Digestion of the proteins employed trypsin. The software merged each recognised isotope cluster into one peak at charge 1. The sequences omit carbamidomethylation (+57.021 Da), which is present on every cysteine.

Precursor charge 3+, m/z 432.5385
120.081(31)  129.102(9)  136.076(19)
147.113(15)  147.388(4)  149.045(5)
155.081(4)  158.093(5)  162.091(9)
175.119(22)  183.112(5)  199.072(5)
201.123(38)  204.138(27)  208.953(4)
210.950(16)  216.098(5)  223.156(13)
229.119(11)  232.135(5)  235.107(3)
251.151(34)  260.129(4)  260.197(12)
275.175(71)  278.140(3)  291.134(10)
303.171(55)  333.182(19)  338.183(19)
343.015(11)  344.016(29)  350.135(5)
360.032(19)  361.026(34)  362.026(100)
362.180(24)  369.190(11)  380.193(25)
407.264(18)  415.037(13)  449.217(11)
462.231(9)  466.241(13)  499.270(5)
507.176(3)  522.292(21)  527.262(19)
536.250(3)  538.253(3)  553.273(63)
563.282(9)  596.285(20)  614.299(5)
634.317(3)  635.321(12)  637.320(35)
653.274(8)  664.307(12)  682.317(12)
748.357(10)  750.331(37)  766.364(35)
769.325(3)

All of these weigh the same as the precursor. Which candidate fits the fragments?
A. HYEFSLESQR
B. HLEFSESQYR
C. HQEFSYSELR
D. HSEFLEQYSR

Result: B, HLEFSESQYR. A count of matched b and y ions gives 2 for A, 9 for B, 1 for C and 5 for D.

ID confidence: high
Assigned peaks:
120.081 → imm. F
136.076 → imm. Y
158.093 → y1-NH3
175.119 → y1
223.156 → a2
251.151 → b2
338.183 → y2
362.180 → b3-H2O
380.193 → b3
449.217 → y3-NH3
466.241 → y3
499.270 → a4
527.262 → b4
536.250 → y4-NH3
553.273 → y4
596.285 → b5-H2O
614.299 → b5
664.307 → y5-H2O
682.317 → y5